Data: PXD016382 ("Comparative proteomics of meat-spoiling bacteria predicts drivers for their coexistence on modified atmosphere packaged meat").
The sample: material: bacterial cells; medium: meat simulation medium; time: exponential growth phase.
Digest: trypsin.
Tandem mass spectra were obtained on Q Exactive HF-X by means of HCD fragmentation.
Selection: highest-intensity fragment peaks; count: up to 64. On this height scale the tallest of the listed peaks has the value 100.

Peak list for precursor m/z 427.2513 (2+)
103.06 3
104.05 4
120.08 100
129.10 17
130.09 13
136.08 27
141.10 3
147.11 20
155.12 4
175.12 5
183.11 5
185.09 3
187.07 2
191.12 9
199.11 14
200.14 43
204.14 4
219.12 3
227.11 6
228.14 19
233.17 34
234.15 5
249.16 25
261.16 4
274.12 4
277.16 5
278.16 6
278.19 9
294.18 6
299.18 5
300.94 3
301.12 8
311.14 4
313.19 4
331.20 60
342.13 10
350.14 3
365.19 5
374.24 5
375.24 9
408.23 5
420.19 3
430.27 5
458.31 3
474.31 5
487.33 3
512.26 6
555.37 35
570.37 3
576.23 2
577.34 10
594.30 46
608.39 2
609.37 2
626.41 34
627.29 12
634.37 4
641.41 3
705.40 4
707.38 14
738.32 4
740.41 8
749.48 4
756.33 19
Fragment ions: 147.11 is y1 +K, 234.15 is y2 +S, 331.20 is y3 +P, 430.27 is y4 +V, 577.34 is y5 +F, 740.41 is y6 +Y, 277.16 is b2 +IY, 707.38 is b6, 129.10 is y1-18, 130.09 is y1-17, 313.19 is y3-18, 249.16 is a2, 120.08 is immonium F, 136.08 is immonium Y
Candidate sequences:
1. IYFVPSK (99%)
PTMs: none; Molecular formula: C43H64N8O10; Calculated monoisotopic mass: 852.4745 Da; Precursor error: +15.8 ppm; Intensity explained: 41%; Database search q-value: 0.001; Residues the ladder does not order: none
Probable second peptide in the scan: FAM(ox)IGLGK, charge 2, m/z 426.74; its peaks: 204.14 is y2, 219.12 is b2, 374.24 is y4, 487.33 is y5, 634.37 is y6, 705.40 is y7